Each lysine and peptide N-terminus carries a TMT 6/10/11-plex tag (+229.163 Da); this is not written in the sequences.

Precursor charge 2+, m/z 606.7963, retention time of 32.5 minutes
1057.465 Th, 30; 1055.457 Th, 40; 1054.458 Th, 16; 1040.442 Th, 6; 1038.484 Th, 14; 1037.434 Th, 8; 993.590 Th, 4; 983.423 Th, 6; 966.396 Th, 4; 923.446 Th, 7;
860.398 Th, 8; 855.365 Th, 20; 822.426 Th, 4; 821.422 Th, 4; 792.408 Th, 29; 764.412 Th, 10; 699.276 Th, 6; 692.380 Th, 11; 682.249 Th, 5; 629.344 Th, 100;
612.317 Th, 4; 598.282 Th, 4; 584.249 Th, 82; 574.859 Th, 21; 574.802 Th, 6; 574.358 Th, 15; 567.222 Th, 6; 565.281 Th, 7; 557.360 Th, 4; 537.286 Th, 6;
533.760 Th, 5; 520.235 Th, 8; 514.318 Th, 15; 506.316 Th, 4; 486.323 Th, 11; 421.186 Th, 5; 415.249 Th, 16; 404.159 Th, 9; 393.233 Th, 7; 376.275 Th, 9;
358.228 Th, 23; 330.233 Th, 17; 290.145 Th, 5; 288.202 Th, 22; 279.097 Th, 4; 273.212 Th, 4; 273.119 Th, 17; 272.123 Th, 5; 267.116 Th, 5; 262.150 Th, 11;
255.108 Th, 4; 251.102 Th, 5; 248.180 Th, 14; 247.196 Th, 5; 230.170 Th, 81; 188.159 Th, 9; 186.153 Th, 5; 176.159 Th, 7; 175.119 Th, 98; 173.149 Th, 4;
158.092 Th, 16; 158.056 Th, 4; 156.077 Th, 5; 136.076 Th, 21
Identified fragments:
175.12 y1 +R
290.15 y2 +D
421.19 y3 +M
584.25 y4 +Y
699.28 y5 +D
855.37 y7 +GV
358.23 b1 +Q
415.25 b2 +G
514.32 b3 +V
629.34 b4 +D
792.41 b5 +Y
923.45 b6 +M
1038.48 b7 +D
158.09 y1-NH3
273.12 y2-NH3
404.16 y3-NH3
567.22 y4-NH3
682.25 y5-NH3
612.32 b4-NH3
330.23 a1
486.32 a3
764.41 a5
598.28 precursor-NH3^2+
251.10 internal DY-CO
272.12 internal GVD
279.10 internal DY
136.08 imm(Y)
230.17 tag ion
Ranked matches: {"QGVDYMDR": "99%"}
Monoisotopic mass: 1211.5808 Da
Matched intensity: 66%
Bonds covered: 7 of 7
Measured neutral mass: 1211.578 Da

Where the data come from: The sample is from Drosophila melanogaster. Experimental condition: run type: fraction series; strain: w1118; material: thorax (skeletal muscle), male; mixed conditions: age 1 week and 8 weeks; fraction: 2. Proteolysis was carried out with trypsin. Tandem mass spectra were obtained on Orbitrap Fusion by means of HCD fragmentation.